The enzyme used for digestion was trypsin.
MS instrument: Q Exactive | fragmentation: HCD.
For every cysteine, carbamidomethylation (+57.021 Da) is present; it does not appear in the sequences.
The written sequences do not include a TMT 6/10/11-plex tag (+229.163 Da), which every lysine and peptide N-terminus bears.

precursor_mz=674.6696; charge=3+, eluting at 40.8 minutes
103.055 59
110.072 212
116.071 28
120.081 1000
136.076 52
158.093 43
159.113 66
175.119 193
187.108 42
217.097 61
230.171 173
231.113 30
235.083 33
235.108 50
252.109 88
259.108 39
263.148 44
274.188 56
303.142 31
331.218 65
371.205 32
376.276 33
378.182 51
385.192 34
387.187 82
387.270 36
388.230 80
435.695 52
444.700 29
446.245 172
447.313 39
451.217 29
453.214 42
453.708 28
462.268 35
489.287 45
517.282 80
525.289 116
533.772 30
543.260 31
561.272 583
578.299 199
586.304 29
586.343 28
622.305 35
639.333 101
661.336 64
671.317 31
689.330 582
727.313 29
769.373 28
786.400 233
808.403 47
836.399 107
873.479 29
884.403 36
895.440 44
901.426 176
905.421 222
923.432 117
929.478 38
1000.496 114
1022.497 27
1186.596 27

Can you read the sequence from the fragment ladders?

Precursor m/z 674.6696 at 3+ works out to 2020.987 Da neutral mass.

y series (read from the C-terminus; start 19.018, water plus a proton):
y1 175.119: +156.101 = R
y2 274.188: +99.069 = V
y3 388.230: +114.042 = N
y4 525.289: +137.059 = H
y5 639.333: +114.044 = N
y6 786.400: +147.067 = F
y7 901.426: +115.026 = D
y8 1000.496: +99.070 = V
y10 1186.596: +186.100 = a gap that fits S + V (order open)
Mass difference, last y ion to MH+: 835.40 = a stretch of undetermined residues

b ladder, starting at 1.007 for a proton, read from the N-terminus:
b1 331.218: +330.211 = T with the terminal +229.16
b2 446.245: +115.027 = D
b3 561.272: +115.027 = D
b4 689.330: +128.058 = Q
b5 836.399: +147.069 = F
b6 923.432: +87.033 = S
b7 1022.497: +99.065 = V

The spectrum matches TDDQFSVVDFNHNVR, whose calculated mass is 2020.981 Da.

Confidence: very strong, 99%
Annotated peaks: 110.072 -> imm(H); 120.081 -> imm(F); 158.093 -> y(1)-NH3; 159.113 -> internal SV-CO; 175.119 -> y(1); 187.108 -> internal SV; 217.097 -> internal FS-H2O; 230.171 -> cleaved tag; 235.108 -> internal FS; 252.109 -> internal NH; 263.148 -> y(4)++; 274.188 -> y(2); 331.218 -> b(1); 371.205 -> y(3)-NH3; 385.192 -> y(6)-NH3++; 388.230 -> y(3); 446.245 -> b(2); 451.217 -> y(7)++; 525.289 -> y(4); 543.260 -> b(3)-H2O; 561.272 -> b(3); 622.305 -> y(5)-NH3; 639.333 -> y(5); 661.336 -> a(4); 671.317 -> b(4)-H2O; 689.330 -> b(4); 769.373 -> y(6)-NH3; 786.400 -> y(6); 808.403 -> a(5); 836.399 -> b(5); 884.403 -> y(7)-NH3; 895.440 -> a(6); 901.426 -> y(7); 905.421 -> b(6)-H2O; 923.432 -> b(6); 1000.496 -> y(8); 1022.497 -> b(7); 1186.596 -> y(10)